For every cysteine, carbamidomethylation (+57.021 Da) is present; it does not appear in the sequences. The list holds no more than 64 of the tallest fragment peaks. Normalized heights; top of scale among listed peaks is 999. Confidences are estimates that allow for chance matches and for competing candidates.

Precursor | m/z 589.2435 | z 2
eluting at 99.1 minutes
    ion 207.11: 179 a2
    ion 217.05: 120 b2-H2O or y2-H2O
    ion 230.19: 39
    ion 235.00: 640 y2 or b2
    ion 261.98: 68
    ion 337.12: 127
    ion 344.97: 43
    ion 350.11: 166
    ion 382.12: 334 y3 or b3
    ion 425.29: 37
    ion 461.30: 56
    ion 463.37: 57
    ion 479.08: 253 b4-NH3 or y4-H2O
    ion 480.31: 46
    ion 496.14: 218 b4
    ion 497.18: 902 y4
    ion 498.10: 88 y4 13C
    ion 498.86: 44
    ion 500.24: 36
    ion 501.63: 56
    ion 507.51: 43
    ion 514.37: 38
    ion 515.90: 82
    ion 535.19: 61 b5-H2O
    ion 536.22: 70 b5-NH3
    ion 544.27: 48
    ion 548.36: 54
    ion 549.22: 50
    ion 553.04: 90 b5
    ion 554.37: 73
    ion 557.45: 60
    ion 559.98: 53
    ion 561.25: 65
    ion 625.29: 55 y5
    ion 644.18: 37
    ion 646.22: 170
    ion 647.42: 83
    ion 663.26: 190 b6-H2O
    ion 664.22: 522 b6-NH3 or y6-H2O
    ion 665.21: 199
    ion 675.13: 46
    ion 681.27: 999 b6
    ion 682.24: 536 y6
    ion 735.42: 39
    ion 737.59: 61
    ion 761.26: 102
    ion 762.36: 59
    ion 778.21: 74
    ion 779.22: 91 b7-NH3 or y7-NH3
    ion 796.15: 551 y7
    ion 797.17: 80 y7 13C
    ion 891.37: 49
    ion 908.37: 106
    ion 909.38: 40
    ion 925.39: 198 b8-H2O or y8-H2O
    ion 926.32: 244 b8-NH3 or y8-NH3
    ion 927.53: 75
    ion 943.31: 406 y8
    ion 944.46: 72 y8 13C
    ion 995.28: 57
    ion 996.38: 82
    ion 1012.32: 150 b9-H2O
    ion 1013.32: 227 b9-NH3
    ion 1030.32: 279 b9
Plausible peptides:
1. SFFNGQDFSE (prob. 99%)
Calculated mass: 1176.4724 Da
Intensity explained: 74%
Bond coverage: 6 of 9
Precursor neutral mass: 1176.472 Da

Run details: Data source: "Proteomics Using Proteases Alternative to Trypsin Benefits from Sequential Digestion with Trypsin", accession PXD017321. Sample: Schizosaccharomyces pombe OY26. The instrument in this experiment was LTQ Orbitrap Elite; ions were fragmented by CID. MS2 resolution: low (0.5 m/z tolerance).